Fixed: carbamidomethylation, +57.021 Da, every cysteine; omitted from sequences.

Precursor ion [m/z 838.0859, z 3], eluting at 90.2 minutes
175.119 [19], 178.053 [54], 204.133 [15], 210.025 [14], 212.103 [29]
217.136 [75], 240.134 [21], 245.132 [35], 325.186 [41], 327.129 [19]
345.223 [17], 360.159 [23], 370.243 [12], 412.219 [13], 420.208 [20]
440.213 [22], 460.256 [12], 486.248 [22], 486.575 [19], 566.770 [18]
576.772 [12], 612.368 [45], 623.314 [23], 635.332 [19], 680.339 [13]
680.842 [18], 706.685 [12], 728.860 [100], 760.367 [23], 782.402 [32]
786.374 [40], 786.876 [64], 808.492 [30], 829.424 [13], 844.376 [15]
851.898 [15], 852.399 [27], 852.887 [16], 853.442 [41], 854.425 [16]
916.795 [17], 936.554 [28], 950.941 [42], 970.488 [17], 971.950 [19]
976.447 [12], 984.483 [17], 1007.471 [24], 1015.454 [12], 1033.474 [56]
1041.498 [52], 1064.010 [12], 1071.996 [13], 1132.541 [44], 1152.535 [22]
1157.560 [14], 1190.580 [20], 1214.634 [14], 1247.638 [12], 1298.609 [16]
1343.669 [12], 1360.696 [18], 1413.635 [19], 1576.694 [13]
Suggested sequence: KQLIEPVQYDEQGMAFSKSEGK
Reliability: very high
Monoisotopic mass: 2511.2315 Da | Intensity explained: 36% | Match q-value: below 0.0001 | Protein: Small ribosomal subunit protein uS9m (MRPS9, P82933) | Protein's organism: Homo sapiens | Stretches of unproven order: K1-L3, P6-V7, S17-K18, S19-E20, G21-K22
Ion assignments: 204.133: y2+ | 420.208: y4+ | 635.332: y6+ | 782.402: y7+ | 853.442: y8+ | 984.483: y9+ | 1041.498: y10+ | 1298.609: y12+ | 1413.635: y13+ | 1576.694: y14+ | 852.887: y15++ | 950.941: y17++ | 1015.454: y18++ | 1071.996: y19++ | 370.243: b3+ | 612.368: b5+ | 808.492: b7+ | 936.554: b8+ | 1214.634: b10+ | 1343.669: b11+ | 1152.535: y11-NH3+ | 576.772: y11-NH3++ | 844.376: y15-NH3++ | 240.134: b2-NH3+ | 325.186: int. PVQ

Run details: The study's record names Homo sapiens and Mus musculus. The protease used was trypsin. Acquisition instrument: Q Exactive.